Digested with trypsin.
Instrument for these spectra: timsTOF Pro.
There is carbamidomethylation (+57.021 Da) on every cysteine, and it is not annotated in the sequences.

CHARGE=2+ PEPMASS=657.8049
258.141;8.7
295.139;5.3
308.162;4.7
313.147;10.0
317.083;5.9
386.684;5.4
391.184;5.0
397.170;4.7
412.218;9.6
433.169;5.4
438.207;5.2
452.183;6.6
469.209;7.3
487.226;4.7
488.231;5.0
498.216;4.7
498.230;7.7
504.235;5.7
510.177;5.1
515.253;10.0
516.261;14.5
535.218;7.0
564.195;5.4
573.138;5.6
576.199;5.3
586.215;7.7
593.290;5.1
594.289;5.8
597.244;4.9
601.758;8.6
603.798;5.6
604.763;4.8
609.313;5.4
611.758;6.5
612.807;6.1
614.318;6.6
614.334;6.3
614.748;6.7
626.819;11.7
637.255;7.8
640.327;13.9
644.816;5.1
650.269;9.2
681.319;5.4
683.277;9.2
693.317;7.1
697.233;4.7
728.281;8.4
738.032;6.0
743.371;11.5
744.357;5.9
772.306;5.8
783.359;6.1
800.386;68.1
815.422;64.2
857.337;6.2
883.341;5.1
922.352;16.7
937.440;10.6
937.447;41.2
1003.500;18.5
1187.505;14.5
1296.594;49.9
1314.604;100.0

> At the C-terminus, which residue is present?
It is arginine (R).

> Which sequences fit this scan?
ETFHGEVPENR, probability 99%

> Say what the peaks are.
mz,ion
498.230,y4-NH3
515.253,y4
593.290,y10(2+)
614.318,y5
683.277,b6-H2O
743.371,y6
783.359,y7-NH3
800.386,y7
937.447,y8
1314.604,parent

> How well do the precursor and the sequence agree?
Error in ppm: -3.6 (calculated m/z 657.8073).

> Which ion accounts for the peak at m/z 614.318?
For m/z 614.318, the assignment is y5: the last 5 residues (VPENR), charge 1+.

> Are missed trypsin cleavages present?
None.

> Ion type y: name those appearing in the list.
y4, y5, y6, y7, y8 and y10.